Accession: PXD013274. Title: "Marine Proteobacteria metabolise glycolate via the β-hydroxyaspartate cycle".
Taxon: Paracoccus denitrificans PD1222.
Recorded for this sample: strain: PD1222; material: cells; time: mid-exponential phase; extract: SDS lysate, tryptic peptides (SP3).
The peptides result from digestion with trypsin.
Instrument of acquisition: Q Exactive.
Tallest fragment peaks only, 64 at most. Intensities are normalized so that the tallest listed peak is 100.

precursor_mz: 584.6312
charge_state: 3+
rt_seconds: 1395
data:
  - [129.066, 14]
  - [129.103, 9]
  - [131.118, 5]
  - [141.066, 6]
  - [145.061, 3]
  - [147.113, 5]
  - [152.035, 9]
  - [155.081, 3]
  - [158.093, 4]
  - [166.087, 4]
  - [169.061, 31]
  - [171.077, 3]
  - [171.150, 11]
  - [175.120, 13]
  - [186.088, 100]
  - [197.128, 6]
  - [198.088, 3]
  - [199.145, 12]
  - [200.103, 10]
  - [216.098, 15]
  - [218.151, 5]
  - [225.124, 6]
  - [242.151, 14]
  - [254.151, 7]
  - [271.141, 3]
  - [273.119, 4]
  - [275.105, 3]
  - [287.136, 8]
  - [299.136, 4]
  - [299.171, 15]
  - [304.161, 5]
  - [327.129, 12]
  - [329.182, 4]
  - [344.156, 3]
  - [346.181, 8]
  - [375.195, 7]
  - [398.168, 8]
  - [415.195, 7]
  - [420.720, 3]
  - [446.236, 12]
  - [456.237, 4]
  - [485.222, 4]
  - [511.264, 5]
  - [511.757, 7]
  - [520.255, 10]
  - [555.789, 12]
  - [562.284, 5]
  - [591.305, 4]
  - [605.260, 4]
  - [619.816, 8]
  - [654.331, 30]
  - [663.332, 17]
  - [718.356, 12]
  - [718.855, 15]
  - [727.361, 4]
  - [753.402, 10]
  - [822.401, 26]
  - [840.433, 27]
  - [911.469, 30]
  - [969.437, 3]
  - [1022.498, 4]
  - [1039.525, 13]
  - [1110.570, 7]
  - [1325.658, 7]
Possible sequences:
1. GQIQSGAAQASVAHAAER 0.99
Elemental formula: C71H118N26O26
Precursor error: +0.4 ppm
Bonds covered: 15 of 17
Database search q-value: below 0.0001
Organism: Paracoccus denitrificans
Precursor neutral mass: 1750.872 Da
Residues the ladder does not order: G1-Q2, A13-H14
Labelled peaks: 175.120 [y1 +R], 304.161 [y2 +E], 375.195 [y3 +A], 446.236 [y4 +A], 654.331 [y6 +AH], 753.402 [y7 +V], 840.433 [y8 +S], 420.720 [y8++], 911.469 [y9 +A], 456.237 [y9++], 1039.525 [y10 +Q], 1110.570 [y11 +A], 555.789 [y11++], 591.305 [y12++ +A], 619.816 [y13++ +G], 1325.658 [y14 +S], 663.332 [y14++], 727.361 [y15++ +Q], 186.088 [b2 +GQ], 299.171 [b3 +I], 287.136 [y2-NH3], 1022.498 [y10-NH3], 511.264 [y10-H2O++], 511.757 [y10-NH3++], 718.356 [y15-H2O++], 718.855 [y15-NH3++], 169.061 [b2-NH3], 158.093 [a2], 129.066 [internal GA], 145.061 [internal SG], 198.088 [internal QS-H2O], 200.103 [internal AQ], 216.098 [internal QS], 242.151 [internal QI], 271.141 [internal AAQ], 273.119 [internal QSG], 329.182 [internal IQS], 344.156 [internal QSGA]